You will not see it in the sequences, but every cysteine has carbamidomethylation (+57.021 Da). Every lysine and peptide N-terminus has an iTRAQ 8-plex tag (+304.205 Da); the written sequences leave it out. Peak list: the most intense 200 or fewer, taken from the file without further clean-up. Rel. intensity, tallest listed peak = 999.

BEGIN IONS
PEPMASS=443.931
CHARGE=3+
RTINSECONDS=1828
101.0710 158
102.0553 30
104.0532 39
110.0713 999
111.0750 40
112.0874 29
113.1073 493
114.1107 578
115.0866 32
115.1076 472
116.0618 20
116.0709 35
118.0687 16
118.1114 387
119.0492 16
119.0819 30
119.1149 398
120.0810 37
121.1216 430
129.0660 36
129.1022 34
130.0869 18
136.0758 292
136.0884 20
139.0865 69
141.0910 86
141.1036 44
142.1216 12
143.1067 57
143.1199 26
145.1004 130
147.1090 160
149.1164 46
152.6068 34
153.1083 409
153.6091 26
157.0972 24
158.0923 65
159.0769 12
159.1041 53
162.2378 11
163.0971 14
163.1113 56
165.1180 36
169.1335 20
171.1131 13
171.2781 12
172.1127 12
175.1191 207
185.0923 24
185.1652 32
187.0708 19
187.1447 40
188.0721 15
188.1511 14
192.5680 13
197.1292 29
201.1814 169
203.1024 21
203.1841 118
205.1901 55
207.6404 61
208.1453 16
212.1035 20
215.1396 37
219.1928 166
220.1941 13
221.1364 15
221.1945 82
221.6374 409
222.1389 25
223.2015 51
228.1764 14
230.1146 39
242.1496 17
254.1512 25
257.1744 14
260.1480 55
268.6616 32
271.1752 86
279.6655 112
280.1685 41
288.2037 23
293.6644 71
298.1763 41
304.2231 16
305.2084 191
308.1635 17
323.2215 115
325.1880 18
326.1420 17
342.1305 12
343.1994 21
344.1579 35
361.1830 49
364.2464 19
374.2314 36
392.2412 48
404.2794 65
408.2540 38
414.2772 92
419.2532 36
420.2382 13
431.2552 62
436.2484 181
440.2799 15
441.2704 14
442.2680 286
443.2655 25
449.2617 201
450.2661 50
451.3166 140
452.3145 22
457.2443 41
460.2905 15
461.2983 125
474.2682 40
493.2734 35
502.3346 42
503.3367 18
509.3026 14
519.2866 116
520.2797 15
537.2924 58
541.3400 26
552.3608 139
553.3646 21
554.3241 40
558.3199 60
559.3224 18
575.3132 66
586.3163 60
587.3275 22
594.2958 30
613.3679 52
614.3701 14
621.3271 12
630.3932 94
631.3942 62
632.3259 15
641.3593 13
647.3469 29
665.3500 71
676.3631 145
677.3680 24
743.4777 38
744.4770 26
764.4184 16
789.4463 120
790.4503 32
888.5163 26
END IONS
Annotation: 175.1191 -> y1 +R, 361.1830 -> y3 +GE, 474.2682 -> y4 +L, 575.3132 -> y5 +T, 676.3631 -> y6 +T, 789.4463 -> y7 +L, 888.5163 -> y8 +V, 442.2680 -> b1 +H, 221.6374 -> b1++, 541.3400 -> b2 +V, 271.1752 -> b2++, 158.0923 -> y1-NH3, 344.1579 -> y3-NH3, 457.2443 -> y4-NH3, 436.2484 -> y8-NH3++, 414.2772 -> a1, 102.0553 -> Imm-E, 110.0713 -> Imm-H, 112.0874 -> Imm-R-NH3, 113.1073 -> reporter ion, 114.1107 -> reporter ion, 115.1076 -> reporter ion, 118.1114 -> reporter ion, 119.1149 -> reporter ion, 121.1216 -> reporter ion, 111.0750 -> Imm-H 13C, 222.1389 -> b1++ 13C, 677.3680 -> y6 13C, 790.4503 -> y7 13C
Ranked matches:
* HVLTTLGER | confident, 99%
Modified residues: only the fixed ones
Monoisotopic mass: 1328.7719 Da
Intensity explained: 49%
Bond coverage: 7 of 8
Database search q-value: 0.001
Protein match: Myosin light chain 6B (MYL6B, A0A8C2Y433)
Residues: 171-179
Taxon: Capra hircus
Measured neutral mass: 1328.771 Da
Residues the ladder does not order: G7-E8

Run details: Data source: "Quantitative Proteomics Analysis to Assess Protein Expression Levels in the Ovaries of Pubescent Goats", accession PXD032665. The biological source of the sample is Capra hircus. Sample conditions: strain: Anhui white goat; material: ovary; itraq mix: prepubertal and pubertal ovaries. The digestion used trypsin. Spectra were acquired on Q Exactive HF.